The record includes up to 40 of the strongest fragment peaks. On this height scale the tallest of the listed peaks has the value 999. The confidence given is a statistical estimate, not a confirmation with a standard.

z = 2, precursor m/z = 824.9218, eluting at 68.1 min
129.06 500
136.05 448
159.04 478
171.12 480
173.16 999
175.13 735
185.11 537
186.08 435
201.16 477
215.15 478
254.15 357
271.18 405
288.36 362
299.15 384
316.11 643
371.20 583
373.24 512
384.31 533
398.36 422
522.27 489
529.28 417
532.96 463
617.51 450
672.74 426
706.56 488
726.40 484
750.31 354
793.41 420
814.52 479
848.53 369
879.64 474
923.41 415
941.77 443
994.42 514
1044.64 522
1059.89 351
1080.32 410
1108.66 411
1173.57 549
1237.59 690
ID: LGAGIENDYVM[+15.9949]VRPV (prob. 0.99)
Modifications: oxidation on M11
Calculated monoisotopic mass: 1647.8290 Da
Precursor error: +0.0 ppm
Explained intensity: 28%
Bond coverage: 8 of 14
From protein: GCN5-related N-acetyltransferase (MSMEI_2720, I7FKA4)
Residues: 162-176
Residues whose order the peaks leave open: L1-G2, A3-G4, Y9-V12, P14-V15
Assigned peaks: 136.05 Y immonium | 171.12 b2 | 215.15 y2 | 271.18 a4 | 299.15 b4 | 371.20 y3 | 384.31 a5 | 879.64 y7 | 994.42 y8 | 1108.66 y9 | 1237.59 y10

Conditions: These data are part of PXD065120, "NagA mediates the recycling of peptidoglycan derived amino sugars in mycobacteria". The analysed material came from Mycolicibacterium smegmatis. Cleavage enzyme: trypsin. The instrument used was Orbitrap Fusion. Fragment masses are of low resolution, good to about 0.5 m/z.